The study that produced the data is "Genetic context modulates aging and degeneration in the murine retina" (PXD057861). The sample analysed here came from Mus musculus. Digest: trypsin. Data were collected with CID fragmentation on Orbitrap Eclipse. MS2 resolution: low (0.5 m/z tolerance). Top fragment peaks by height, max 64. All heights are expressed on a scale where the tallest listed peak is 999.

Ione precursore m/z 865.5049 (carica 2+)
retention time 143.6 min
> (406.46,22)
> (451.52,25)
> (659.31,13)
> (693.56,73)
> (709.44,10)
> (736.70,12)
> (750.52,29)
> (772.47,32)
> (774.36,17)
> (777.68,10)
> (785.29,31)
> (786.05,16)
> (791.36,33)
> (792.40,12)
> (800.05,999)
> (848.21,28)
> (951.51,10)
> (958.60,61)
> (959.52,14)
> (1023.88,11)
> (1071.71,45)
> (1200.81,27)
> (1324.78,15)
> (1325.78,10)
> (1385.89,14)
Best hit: [TMTpro]-TPSALAILENANVL
Est. probability: 0.90
Modifications: a TMTpro tag on the N-terminus; Formula: C71[13C]7H133N17[15N]2O24; Calculated monoisotopic mass: 1728.9946 Da; Explained intensity: 14%; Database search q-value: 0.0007; Protein: Fructose-bisphosphate aldolase C (Aldoc, P05063); Species: Mus musculus; Residues the ladder does not order: P2-I7, N10-A11, N12-L14
Fragment ions: 406.46: b1, 659.31: y6, 772.47: y7, 958.60: b7, 959.52: b7 M+1, 1071.71: b8, 1200.81: b9, 1385.89: b11